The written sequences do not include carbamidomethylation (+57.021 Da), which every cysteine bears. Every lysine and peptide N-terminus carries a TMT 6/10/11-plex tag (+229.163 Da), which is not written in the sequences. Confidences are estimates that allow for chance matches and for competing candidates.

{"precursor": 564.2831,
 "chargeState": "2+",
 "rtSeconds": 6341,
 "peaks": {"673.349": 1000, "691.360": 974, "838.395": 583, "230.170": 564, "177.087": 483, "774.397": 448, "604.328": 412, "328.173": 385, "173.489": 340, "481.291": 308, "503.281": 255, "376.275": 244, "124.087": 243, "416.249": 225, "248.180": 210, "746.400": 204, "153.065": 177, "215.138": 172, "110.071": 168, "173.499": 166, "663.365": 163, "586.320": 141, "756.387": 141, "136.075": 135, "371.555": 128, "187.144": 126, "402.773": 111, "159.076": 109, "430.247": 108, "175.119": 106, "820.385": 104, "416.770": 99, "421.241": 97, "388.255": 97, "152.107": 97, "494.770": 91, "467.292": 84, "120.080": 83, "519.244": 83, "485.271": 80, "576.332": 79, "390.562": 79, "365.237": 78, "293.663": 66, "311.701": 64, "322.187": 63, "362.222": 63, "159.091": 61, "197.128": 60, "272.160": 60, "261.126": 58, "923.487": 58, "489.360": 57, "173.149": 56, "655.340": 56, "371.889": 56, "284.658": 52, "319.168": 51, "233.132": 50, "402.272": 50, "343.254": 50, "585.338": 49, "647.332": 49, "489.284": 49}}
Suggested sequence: WSTSM[Oxidation]LTG (very high, 99%)
Formula: C46[13C]4H79N10[15N]O16S; Monoisotopic mass: 1126.5532 Da; Error: -1.3 ppm; Intensity explained: 56%; Backbone bonds with an ion: 6 of 7; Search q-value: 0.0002; Observed mass: 1126.552 Da
Labelled peaks: 177.087 (y_2); 416.249 (b_1); 503.281 (b_2); 604.328 (b_3); 691.360 (b_4); 838.395 (b_5); 159.076 (y_2-H2O); 272.160 (y_3-H2O); 485.271 (b_2-H2O); 586.320 (b_3-H2O); 673.349 (b_4-H2O); 774.397 (b_5-CH4SO); 820.385 (b_5-H2O); 388.255 (a_1); 576.332 (a_3); 663.365 (a_4); 187.144 (internal LT-CO); 197.128 (internal LT-H2O); 215.138 (internal LT); 233.132 (internal M[Oxidation]L-CO); 261.126 (internal M[Oxidation]L); 159.091 (imm W); 230.170 (cleaved tag)

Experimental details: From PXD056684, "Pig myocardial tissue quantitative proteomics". Source organism: Sus scrofa domesticus. Sample details: strain: Large White; material: myocardial tissue. Proteolysis: trypsin. Measured on Orbitrap Fusion (HCD).